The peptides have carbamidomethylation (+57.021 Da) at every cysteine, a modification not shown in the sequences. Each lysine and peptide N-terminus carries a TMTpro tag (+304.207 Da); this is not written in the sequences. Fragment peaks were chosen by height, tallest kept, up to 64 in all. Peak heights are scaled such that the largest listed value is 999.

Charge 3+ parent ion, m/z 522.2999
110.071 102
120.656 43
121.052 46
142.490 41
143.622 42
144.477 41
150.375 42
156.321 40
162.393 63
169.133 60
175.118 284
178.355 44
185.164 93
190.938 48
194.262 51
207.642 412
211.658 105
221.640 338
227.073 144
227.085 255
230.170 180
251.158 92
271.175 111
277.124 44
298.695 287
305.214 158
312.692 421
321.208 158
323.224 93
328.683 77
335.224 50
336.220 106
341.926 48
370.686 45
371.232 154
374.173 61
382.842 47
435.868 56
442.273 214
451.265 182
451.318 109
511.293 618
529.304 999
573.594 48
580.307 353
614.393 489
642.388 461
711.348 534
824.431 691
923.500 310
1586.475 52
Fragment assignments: 175.12 y1, 451.27 y3, 580.31 y4, 711.35 y5, 824.43 y6, 923.50 y7, 442.27 b1, 221.64 b1(2+), 529.30 b2, 642.39 b3, 371.23 b4(2+), 271.18 y2-NH3, 511.29 b2-H2O, 312.69 b3-H2O(2+), 614.39 a3, 374.17 internal LME, 110.07 Imm-H, 305.21 intact tag
Peptide: HSLVLMEYLR, 0.99
Calculated monoisotopic mass: 1563.8768 Da; Bonds covered: 8 of 9; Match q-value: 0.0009

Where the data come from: Digestion: trypsin. Data were collected on Orbitrap Exploris 480. Multiply charged fragments may be listed at their singly charged m/z, since the data were charge-deconvoluted.